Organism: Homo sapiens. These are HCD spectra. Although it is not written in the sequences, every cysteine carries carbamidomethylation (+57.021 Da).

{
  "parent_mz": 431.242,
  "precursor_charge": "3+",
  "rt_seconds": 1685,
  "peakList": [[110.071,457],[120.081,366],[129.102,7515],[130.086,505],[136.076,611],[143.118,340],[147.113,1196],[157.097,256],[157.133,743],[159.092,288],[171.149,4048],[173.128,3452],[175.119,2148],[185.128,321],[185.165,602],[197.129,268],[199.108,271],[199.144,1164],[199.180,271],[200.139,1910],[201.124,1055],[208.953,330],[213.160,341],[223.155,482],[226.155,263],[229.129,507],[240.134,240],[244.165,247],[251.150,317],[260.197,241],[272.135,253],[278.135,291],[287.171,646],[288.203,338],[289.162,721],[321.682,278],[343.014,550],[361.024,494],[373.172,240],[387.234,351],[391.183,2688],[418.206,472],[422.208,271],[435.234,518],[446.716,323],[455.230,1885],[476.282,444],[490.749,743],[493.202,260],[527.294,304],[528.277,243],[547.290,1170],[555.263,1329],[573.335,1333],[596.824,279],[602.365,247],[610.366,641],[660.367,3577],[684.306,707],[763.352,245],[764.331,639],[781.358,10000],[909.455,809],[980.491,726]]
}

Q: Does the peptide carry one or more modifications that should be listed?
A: Modifications to report: none.

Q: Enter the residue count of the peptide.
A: Its length is 11 residues.

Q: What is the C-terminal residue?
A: The residue is arginine (R).

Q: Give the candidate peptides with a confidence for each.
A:
1) VVLAKPEHENR (confidence 99%)

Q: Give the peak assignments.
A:
110.071: H immonium
157.133: internal LA-CO
171.149: a2+
175.119: y1+
185.128: internal LA
185.165: internal VL-CO
199.144: b2+
200.139: internal AK
213.160: internal VL
226.155: internal KP
272.135: y2-NH3+
278.135: y4++
289.162: y2+
391.183: y6++
418.206: y3+
446.716: y7-NH3++
455.230: y7++
490.749: y8++
493.202: internal PEHE
547.290: y9++
555.263: y4+
596.824: y10++
684.306: y5+
763.352: y6-H2O+
764.331: y6-NH3+
781.358: y6+
909.455: y7+
980.491: y8+

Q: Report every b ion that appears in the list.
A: b2.

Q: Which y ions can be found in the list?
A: y1, y2, y3, y4, y5, y6, y7, y8, y9 and y10.

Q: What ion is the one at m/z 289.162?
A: The peak at m/z 289.162 belongs to y2+, i.e. the last 2 residues (NR), charge 1+.